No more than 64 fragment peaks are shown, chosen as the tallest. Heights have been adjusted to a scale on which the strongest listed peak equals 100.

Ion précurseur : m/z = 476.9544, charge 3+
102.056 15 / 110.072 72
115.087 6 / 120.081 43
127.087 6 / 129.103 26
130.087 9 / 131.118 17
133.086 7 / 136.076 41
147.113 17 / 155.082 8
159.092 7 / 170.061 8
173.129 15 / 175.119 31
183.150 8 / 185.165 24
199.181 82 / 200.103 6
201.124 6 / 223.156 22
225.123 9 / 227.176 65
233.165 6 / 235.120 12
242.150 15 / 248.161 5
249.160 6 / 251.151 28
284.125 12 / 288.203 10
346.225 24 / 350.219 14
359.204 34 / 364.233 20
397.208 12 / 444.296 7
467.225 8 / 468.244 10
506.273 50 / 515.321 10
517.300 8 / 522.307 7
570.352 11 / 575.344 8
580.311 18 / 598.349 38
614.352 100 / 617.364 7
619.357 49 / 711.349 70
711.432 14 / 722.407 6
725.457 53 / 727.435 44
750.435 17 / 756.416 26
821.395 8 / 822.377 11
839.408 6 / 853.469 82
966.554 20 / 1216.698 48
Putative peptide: VLHIIPHLFPSR (confident)
PTMs: none
Elemental formula: C69H109N19O14
Theoretical neutral mass: 1427.8401 Da
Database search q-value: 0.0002
From protein: Chaperone protein DNAJ, putative (Tb09.211.0140, Q38EE7)
Position in protein: 202-213
Observed mass: 1427.841 Da
Peak labels:
102.056 15 [?] / 110.072 72 [H immonium]
115.087 6 [?] / 120.081 43 [F immonium]
127.087 6 [?] / 129.103 26 [?]
130.087 9 [?] / 131.118 17 [?]
133.086 7 [?] / 136.076 41 [?]
147.113 17 [?] / 155.082 8 [?]
159.092 7 [?] / 170.061 8 [?]
173.129 15 [?] / 175.119 31 [y1]
183.150 8 [?] / 185.165 24 [a2]
199.181 82 [?] / 200.103 6 [?]
201.124 6 [?] / 223.156 22 [?]
225.123 9 [?] / 227.176 65 [?]
233.165 6 [?] / 235.120 12 [?]
242.150 15 [?] / 248.161 5 [?]
249.160 6 [?] / 251.151 28 [?]
284.125 12 [?] / 288.203 10 [?]
346.225 24 [?] / 350.219 14 [b3]
359.204 34 [y3] / 364.233 20 [internal-LHI]
397.208 12 [?] / 444.296 7 [?]
467.225 8 [?] / 468.244 10 [?]
506.273 50 [y4] / 515.321 10 [?]
517.300 8 [?] / 522.307 7 [?]
570.352 11 [?] / 575.344 8 [?]
580.311 18 [?] / 598.349 38 [?]
614.352 100 [?] / 617.364 7 [?]
619.357 49 [y5] / 711.349 70 [?]
711.432 14 [?] / 722.407 6 [?]
725.457 53 [?] / 727.435 44 [?]
750.435 17 [?] / 756.416 26 [y6]
821.395 8 [?] / 822.377 11 [?]
839.408 6 [?] / 853.469 82 [y7]
966.554 20 [y8] / 1216.698 48 [y10]

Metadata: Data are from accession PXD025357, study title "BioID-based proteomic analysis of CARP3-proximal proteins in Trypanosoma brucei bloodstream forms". Sample from Trypanosoma brucei. Sample conditions: material: cells; time: bloodstream form. The peptides come from proteins digested with trypsin. The instrument in this experiment was Q Exactive. Fragment m/z values are singly charged equivalents where a charge could be assigned, and as recorded otherwise.